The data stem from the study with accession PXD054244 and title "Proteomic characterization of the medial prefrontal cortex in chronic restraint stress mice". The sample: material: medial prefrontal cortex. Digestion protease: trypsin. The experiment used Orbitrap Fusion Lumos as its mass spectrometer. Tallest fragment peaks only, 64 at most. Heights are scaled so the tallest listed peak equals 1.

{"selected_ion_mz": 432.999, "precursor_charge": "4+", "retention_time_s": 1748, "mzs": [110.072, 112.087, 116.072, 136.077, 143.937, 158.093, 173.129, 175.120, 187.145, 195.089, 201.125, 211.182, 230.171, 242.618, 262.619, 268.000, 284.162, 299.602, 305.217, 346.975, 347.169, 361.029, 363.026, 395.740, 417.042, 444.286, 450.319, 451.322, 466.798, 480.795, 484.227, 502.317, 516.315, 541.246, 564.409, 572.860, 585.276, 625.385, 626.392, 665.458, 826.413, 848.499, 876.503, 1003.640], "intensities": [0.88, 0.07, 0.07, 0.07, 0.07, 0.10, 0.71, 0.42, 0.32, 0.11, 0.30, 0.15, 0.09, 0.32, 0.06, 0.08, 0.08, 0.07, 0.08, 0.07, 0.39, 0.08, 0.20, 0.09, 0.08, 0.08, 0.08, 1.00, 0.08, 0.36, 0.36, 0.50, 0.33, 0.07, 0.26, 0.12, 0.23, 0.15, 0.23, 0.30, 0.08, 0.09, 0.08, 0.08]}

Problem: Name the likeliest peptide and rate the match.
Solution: (tmtpro)-RLESLGALTHGDR, 99%

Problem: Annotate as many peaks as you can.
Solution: 110.072 is Imm-H, 175.120 is y1, 347.169 is y3, 484.227 is y4, 480.795 is b6++, 516.315 is b7++, 242.618 is y4++, 585.276 is y5, 572.860 is b8++, 158.093 is y1-NH3, 395.740 is b4++, 826.413 is y8, 305.217 is intact tag, 112.087 is Imm-R-NH3

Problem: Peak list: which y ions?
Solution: y1, y3, y4, y5 and y8.